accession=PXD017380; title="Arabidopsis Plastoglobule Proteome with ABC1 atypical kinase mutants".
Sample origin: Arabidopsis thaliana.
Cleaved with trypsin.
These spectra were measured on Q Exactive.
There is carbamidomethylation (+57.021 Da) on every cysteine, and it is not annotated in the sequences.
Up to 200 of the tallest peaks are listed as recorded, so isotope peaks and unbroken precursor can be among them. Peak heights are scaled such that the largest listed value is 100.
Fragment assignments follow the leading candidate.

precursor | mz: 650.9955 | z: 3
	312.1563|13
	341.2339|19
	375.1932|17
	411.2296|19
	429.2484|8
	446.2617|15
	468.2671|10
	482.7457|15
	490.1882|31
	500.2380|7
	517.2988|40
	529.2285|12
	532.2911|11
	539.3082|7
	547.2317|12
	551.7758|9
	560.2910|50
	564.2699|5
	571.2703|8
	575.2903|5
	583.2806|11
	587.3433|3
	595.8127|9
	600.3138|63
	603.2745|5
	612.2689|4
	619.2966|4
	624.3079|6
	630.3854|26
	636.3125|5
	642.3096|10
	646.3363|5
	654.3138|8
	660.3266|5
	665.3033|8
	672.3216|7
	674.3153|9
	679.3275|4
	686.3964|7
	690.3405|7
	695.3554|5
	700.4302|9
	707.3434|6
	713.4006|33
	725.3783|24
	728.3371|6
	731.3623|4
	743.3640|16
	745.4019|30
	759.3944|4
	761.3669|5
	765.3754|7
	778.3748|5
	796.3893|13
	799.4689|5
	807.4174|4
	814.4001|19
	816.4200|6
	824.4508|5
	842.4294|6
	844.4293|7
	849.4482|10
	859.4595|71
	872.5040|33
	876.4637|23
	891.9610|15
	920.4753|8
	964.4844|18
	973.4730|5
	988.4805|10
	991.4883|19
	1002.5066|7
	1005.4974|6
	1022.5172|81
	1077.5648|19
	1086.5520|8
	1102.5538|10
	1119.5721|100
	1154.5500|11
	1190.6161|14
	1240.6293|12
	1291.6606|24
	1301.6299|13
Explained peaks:
  446.2617 y4
  517.2988 y5
  529.2285 b6-H2O
  547.2317 b6
  551.7758 y10-NH3++
  560.2910 y10++
  595.8127 y11++
  630.3854 y6
  642.3096 b7-H2O
  646.3363 y12++
  660.3266 b7
  674.3153 int PYNDIA
  743.3640 b8-H2O
  745.4019 y7
  761.3669 b8
  814.4001 b9-H2O
  842.4294 y8-NH3
  859.4595 y8
  1005.4974 y9-NH3
  1022.5172 y9
  1102.5538 y10-NH3
  1119.5721 y10
  1190.6161 y11
  1291.6606 y12
Best hit: AATSDTLTAPYNDIAAVEK
ID confidence: 99%
Modified residues: none | Elemental formula: C84H135N21O32 | Monoisotopic mass: 1949.9582 Da | Precursor mass error: +3.3 ppm | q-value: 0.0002
Likely interfering peptide: IPEKLAFYDYIGNNPAK, charge 3, m/z 651.68; its peaks: y4 429.2484, y6 600.3138, y7 713.4006, y8 876.4637, y9 991.4883, b9 1077.5648, y10 1154.5500, b10 1240.6293, y11 1301.6299